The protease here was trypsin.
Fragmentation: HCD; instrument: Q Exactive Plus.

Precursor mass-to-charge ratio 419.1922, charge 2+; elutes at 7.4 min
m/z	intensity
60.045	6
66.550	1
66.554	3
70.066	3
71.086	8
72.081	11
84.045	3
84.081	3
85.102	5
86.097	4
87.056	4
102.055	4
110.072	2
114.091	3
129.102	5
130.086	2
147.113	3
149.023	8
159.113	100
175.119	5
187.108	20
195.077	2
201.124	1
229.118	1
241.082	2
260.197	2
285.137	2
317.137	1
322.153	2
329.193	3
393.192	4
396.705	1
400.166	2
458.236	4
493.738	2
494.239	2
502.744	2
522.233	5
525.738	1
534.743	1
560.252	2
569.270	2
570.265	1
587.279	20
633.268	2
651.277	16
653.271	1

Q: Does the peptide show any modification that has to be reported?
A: Yes, it carries oxidation on M6.

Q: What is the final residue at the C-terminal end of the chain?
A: R, arginine.

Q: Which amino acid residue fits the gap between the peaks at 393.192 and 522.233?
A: The step is 129.041; glutamate (E) has residue mass 129.043 and matches it.

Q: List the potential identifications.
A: SVEEAM(ox)R
Posterior probability: 99%

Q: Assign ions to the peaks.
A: [(159.113, "a_2"), (587.279, "y_5-CH4SO"), (187.108, "b_2"), (651.277, "y_5"), (72.081, "immonium V"), (60.045, "a_1"), (522.233, "y_4"), (175.119, "y_1"), (393.192, "y_3"), (458.236, "y_4-CH4SO"), (102.055, "immonium E"), (329.193, "y_3-CH4SO"), (84.045, "immonium E-H2O"), (633.268, "y_5-H2O"), (322.153, "y_2"), (201.124, "int(VE-CO)"), (317.137, "y_5-H2O 2+"), (229.118, "int(VE)")]